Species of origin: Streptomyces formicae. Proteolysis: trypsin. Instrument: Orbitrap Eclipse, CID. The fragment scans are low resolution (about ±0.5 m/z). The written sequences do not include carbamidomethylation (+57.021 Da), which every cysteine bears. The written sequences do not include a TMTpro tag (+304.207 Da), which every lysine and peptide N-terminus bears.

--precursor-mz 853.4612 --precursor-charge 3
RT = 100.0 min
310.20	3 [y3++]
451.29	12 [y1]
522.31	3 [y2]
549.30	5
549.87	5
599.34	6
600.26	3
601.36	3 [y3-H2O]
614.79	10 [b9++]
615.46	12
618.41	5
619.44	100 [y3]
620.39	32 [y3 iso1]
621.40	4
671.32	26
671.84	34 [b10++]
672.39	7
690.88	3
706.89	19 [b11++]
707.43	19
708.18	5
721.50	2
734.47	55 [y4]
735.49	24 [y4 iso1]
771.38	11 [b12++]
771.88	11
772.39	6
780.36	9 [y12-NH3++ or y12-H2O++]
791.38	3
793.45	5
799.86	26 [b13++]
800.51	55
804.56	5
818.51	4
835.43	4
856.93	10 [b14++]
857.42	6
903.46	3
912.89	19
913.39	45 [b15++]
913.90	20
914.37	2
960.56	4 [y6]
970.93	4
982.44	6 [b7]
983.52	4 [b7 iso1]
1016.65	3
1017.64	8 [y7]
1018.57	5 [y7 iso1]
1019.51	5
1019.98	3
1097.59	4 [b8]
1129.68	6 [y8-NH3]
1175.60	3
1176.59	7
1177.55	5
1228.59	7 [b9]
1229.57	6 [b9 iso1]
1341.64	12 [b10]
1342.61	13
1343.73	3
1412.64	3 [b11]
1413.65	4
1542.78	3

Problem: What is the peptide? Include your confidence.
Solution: AASGEYVDMIAEGILDPAK
Est. probability: 99%

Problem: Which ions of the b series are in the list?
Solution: b7, b8, b9, b10, b11, b12, b13, b14 and b15.

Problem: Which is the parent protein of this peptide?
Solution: Chaperonin GroEL (groEL, A0A291QB28), residues 477 to 495.

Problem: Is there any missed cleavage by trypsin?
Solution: Zero.